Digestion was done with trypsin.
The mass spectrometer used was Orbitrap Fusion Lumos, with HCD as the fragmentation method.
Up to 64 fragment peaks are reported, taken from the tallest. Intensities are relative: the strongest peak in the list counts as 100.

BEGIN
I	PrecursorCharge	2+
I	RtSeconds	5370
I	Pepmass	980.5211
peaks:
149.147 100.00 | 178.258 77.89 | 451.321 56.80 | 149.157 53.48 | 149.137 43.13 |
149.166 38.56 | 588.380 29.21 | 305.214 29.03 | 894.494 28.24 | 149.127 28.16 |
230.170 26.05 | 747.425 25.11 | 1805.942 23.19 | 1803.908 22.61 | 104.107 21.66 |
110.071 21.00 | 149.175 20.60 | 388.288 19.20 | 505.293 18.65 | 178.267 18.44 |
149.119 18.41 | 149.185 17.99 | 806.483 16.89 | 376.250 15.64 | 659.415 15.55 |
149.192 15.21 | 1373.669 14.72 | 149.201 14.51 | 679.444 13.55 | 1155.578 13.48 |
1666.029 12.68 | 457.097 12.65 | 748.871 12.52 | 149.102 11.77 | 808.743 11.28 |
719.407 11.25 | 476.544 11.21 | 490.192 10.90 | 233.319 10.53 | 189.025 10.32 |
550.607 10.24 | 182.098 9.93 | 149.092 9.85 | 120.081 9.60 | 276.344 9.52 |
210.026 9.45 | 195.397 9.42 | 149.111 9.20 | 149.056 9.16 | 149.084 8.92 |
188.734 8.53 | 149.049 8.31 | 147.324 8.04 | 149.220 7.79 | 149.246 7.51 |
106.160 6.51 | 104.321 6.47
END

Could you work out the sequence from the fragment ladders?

The precursor has m/z 980.5211 and charge 2+, which gives a neutral mass of 1959.028 Da.

y series, C-terminal end first, starting from the mass of water plus a proton (19.018):
y1 451.321: +432.303 = K(+304.21)
y2 588.380: +137.059 = H
y3 659.415: +71.035 = A
y4 806.483: +147.068 = F
Delta mass, final y ion to intact peptide (MH+): 1153.55 = an unread stretch

From a start of one proton (1.007), the b ions read from the N-terminal end:
b1 376.250: +375.243 = A with the terminal +304.21
b2 505.293: +129.043 = E
b4 747.425: +242.132 = a gap (could be E + L/I, in either order)
b5 894.494: +147.069 = F

Between the cleavages of b 894.494 and y 806.483, by the precursor mass: 260.07 = a gap (could be E + M, in either order)

The steps fix [TMTpro]-AE[gap 242.132]F[gap 260.07]FAHK[TMTpro], where a mass stands for residues that they leave open.

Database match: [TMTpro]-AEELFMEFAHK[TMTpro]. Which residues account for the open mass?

EL accounts for the 242.132 gap (calc. 242.127).
ME accounts for the 260.07 gap (calc. 260.083).
Its calculated mass is 1959.042 Da, and the precursor gives 1959.028.

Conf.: very likely, 90%
Fragment matches: 451.321: y1, 588.380: y2, 659.415: y3, 806.483: y4, 376.250: b1, 505.293: b2, 747.425: b4, 894.494: b5, 110.071: H immonium, 120.081: F immonium, 305.214: tag ion